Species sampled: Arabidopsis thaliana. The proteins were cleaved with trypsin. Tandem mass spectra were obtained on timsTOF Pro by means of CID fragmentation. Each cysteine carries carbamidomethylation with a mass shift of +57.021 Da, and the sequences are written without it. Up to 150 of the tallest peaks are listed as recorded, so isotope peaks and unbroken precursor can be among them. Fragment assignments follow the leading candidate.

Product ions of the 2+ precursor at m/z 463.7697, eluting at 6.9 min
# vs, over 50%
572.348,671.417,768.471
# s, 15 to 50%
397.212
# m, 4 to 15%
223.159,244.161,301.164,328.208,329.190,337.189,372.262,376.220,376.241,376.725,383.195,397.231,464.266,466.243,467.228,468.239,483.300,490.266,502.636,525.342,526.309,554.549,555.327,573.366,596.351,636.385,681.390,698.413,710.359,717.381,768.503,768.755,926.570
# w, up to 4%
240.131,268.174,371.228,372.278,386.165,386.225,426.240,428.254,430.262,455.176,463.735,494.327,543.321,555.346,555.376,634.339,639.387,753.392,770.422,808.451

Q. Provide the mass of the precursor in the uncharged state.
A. It comes to 925.525 Da, via (m/z − 1.00728) × 2.

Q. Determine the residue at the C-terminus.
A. Lysine [K].

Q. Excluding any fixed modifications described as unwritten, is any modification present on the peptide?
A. No modifications to list.

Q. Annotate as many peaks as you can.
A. {"372.262": "y3", "572.348": "y5", "671.417": "y6", "768.471": "y7", "426.240": "b5", "483.300": "y4-H2O", "337.189": "b4-H2O", "397.212": "int. PVAE", "428.254": "int. VAEK"}

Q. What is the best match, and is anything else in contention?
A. SAPVAEKPK
ID confidence: 99%

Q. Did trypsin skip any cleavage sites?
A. Missed cleavages: none.

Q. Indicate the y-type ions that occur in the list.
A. y3, y5, y6 and y7.